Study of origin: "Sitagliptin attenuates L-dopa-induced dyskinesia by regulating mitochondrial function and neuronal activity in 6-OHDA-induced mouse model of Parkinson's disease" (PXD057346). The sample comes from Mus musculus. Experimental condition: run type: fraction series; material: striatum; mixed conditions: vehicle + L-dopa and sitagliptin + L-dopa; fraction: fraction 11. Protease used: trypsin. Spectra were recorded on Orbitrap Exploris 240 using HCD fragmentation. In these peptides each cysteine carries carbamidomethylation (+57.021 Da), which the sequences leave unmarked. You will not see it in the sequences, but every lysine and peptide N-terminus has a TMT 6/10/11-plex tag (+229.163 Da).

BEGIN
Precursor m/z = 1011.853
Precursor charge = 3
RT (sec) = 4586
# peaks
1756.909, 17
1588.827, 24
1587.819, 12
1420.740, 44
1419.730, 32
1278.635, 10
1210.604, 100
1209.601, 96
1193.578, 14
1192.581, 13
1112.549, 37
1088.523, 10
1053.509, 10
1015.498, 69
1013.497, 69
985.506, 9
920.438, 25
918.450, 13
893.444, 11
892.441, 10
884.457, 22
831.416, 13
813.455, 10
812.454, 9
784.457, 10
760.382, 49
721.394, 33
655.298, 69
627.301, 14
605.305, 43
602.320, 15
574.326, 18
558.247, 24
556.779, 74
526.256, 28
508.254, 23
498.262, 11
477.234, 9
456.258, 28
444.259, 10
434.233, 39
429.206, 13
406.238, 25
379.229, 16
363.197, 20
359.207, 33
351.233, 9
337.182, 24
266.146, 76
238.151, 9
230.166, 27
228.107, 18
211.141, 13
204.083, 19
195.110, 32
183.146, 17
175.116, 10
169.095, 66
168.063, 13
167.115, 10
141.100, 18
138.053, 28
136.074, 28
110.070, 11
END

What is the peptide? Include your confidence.
EPPPAYEPPAPAPAPLPPPSAPSVQSSR
Confidence: 0.99
Other contenders: -

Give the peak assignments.
136.074 immonium Y | 175.116 y1 | 230.166 tag ion | 266.146 int. PPA | 337.182 int. PAPA | 359.207 b1 | 363.197 int. PPPA | 379.229 int. PAPL | 429.206 int. PPAY | 434.233 int. PPAPA | 456.258 b2 | 477.234 y4 | 508.254 y10²⁺ | 526.256 int. PPPAY | 556.779 y11²⁺ | 558.247 int. PPAYE | 605.305 y12²⁺ | 655.298 int. PPPAYE | 721.394 b5 | 760.382 y7 | 831.416 y8 | 884.457 b6 | 918.450 y9 | 985.506 a7 | 1013.497 b7 | 1015.498 y10 | 1112.549 y11 | 1192.581 y12-NH3 | 1193.578 y12-NH3+i | 1209.601 y12 | 1210.604 y12+i | 1278.635 b10 | 1419.730 y14 | 1420.740 y14+i | 1587.819 y16

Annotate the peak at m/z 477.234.
For m/z 477.234, the assignment is y4: the last 4 residues (QSSR), charge 1+.

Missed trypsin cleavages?
None present.